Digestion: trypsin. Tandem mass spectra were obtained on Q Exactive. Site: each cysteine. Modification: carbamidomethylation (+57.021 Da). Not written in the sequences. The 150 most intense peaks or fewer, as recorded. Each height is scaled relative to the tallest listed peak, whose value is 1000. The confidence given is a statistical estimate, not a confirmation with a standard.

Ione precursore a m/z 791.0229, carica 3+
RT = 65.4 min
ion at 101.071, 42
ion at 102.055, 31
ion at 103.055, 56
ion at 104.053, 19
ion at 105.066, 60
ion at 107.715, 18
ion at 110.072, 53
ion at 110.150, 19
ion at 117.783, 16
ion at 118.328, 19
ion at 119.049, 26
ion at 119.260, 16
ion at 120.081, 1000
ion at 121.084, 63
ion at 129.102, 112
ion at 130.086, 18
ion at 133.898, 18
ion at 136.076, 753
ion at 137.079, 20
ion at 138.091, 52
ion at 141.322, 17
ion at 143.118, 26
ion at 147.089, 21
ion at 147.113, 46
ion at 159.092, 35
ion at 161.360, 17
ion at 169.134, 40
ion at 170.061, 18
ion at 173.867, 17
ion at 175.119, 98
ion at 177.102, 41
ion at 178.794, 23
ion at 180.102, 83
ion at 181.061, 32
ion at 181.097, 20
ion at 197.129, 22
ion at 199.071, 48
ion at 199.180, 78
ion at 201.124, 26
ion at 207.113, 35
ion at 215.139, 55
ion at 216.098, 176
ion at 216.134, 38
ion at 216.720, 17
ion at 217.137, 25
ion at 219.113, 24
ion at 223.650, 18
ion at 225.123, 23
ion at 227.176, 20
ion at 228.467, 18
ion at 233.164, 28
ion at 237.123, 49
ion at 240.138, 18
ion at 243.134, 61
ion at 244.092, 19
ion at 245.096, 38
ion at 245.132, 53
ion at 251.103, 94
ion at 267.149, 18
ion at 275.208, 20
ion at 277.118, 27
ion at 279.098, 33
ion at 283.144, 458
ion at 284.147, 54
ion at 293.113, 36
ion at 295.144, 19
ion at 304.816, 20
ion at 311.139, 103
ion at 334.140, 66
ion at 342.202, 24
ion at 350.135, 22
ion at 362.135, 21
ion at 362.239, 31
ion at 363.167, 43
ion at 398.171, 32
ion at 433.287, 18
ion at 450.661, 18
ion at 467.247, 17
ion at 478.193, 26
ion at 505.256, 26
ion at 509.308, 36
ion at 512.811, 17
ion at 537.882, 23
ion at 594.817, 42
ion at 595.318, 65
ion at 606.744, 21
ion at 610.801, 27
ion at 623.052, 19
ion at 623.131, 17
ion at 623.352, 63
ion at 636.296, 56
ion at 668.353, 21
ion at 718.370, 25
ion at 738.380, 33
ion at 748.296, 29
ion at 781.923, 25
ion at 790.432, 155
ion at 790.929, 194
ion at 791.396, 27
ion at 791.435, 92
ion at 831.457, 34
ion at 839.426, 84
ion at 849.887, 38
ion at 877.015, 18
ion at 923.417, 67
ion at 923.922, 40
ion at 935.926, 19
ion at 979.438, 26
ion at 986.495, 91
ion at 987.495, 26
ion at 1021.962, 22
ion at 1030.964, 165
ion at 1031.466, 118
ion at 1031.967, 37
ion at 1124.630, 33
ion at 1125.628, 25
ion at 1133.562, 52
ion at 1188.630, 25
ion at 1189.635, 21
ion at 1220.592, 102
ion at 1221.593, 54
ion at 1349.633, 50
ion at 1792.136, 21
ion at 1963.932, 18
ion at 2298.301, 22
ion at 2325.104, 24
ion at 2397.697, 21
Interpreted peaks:
147.113  y1+
275.208  y2+
362.239  y3+
509.308  y4+
623.352  y5+
738.380  y6+
839.426  y7+
986.495  y8+
1133.562  y9+
1220.592  y10+
610.801  y10++
1349.633  y11+
849.887  y14++
923.417  y15++
1030.964  y17++
311.139  b2+
398.171  b3+
129.102  y1-H2O+
130.086  y1-NH3+
1021.962  y17-H2O++
283.144  a2+
216.098  internal-SQ
216.134  internal-SK
219.113  internal-FA
251.103  internal-YS
267.149  internal-FF-CO
279.098  internal-DY
293.113  internal-YE
295.144  internal-FF
334.140  internal-FAD
350.135  internal-ADY
363.167  internal-SQF
478.193  internal-FTDN
101.071  immonium Q
102.055  immonium E
120.081  immonium F
136.076  immonium Y
121.084  immonium F M+1
137.079  immonium Y M+1
284.147  a2+ M+1
923.922  y15++ M+1
987.495  y8+ M+1
1031.466  y17++ M+1
1031.967  y17++ M+2
1221.593  y10+ M+1
Candidates, best first:
1. FYSQFADYESFFTDNFSKK (99%)
PTMs: none | Chemical formula: C113H147N23O34 | Precursor error: -0.5 ppm | Matched intensity: 61% | Backbone bonds with an ion: 15 of 18 | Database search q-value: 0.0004 | Neutral mass: 2370.047 Da